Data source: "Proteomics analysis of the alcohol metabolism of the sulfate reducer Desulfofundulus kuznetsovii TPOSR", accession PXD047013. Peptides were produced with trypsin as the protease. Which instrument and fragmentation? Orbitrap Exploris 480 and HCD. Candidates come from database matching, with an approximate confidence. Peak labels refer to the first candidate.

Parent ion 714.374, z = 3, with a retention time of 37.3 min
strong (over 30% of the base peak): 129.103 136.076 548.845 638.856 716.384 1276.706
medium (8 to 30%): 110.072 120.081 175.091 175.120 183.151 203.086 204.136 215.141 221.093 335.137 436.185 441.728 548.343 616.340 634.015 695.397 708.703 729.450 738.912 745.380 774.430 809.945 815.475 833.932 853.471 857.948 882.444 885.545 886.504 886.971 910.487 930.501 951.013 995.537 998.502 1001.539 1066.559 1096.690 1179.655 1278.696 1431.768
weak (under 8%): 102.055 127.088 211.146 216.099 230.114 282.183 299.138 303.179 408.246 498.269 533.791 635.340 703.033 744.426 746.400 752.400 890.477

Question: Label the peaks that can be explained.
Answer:
- y1, 175.120
- y3, 303.179
- y6, 616.340
- y7, 745.380
- y8, 882.444
- y8^2, 441.728
- y9, 995.537
- y9^2, 498.269
- y10, 1066.559
- y10^2, 533.791
- y11, 1179.655
- y12, 1276.706
- y12^2, 638.856
- y13^2, 695.397
- y14^2, 738.912
- y15^2, 774.430
- y16^2, 809.945
- y17^2, 853.471
- b2, 221.093
- b3, 335.137
- b4, 436.185
- precursor-NH3^3, 708.703
- int IP-CO, 183.151
- int IP, 211.146
- int NT, 216.099
- int SAA, 230.114
- int PLA, 282.183
- imm(E), 102.055
- imm(H), 110.072
- imm(Y), 136.076

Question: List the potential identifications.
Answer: YGNTSAASIPLALHEALEAGR
Certainty: secure
Alternatives: none in contention

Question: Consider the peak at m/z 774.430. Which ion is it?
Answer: mz=774.430; ion=y15^2; description=the last 15 residues (ASIPLALHEALEAGR), charge 2+

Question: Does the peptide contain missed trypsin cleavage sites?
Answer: Missed cleavages: none.

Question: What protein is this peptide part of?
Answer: Beta-ketoacyl-[acyl-carrier-protein] synthase III (fabH, A0A1M6ELZ2, Desulfofundulus thermosubterraneus), residues 285 to 305.

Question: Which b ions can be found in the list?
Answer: b2, b3 and b4.